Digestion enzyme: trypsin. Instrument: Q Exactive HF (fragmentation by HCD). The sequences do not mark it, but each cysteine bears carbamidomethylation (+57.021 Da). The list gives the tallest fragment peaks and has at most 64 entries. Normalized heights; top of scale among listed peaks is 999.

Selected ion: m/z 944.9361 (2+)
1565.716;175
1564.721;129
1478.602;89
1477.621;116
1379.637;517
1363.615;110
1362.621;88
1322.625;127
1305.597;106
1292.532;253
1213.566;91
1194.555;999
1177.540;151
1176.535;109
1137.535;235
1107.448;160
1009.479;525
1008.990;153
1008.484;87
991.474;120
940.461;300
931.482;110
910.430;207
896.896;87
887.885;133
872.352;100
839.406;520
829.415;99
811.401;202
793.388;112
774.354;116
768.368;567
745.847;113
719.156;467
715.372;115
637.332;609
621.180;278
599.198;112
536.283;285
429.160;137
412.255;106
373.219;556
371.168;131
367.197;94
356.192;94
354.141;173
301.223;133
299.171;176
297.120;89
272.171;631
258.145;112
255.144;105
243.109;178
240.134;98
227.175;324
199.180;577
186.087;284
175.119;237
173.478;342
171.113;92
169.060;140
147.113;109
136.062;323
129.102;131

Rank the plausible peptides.
IIGQGQGQS(ph)TAMTYTPR
Reliability: 0.95

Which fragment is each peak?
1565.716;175 y15-H3PO4+i
1564.721;129 y15-H3PO4
1478.602;89 ?
1477.621;116 y13
1379.637;517 y13-H3PO4
1363.615;110 ?
1362.621;88 ?
1322.625;127 y12-H3PO4
1305.597;106 ?
1292.532;253 y11
1213.566;91 ?
1194.555;999 y11-H3PO4
1177.540;151 ?
1176.535;109 ?
1137.535;235 y10-H3PO4
1107.448;160 y9
1009.479;525 y9-H3PO4
1008.990;153 ?
1008.484;87 ?
991.474;120 ?
940.461;300 y8
931.482;110 ?
910.430;207 ?
896.896;87 ?
887.885;133 ?
872.352;100 ?
839.406;520 y7
829.415;99 ?
811.401;202 ?
793.388;112 ?
774.354;116 ?
768.368;567 y6
745.847;113 ?
719.156;467 ?
715.372;115 ?
637.332;609 y5
621.180;278 ?
599.198;112 ?
536.283;285 y4
429.160;137 ?
412.255;106 b4
373.219;556 y3
371.168;131 internal GQGQ
367.197;94 ?
356.192;94 y3-NH3
354.141;173 ?
301.223;133 ?
299.171;176 internal IGQ
297.120;89 ?
272.171;631 y2
258.145;112 ?
255.144;105 y2-NH3
243.109;178 internal GQG
240.134;98 ?
227.175;324 b2
199.180;577 a2
186.087;284 internal GQ
175.119;237 y1
173.478;342 ?
171.113;92 internal IG
169.060;140 ?
147.113;109 ?
136.062;323 ?
129.102;131 ?

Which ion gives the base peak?
For m/z 1194.555, the assignment is y11-H3PO4: the last 11 residues (GQSTAMTYTPR), charge 1+ after loss of phosphoric acid.

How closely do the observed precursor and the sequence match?
The expected m/z is 944.9348, making the error +1.4 ppm.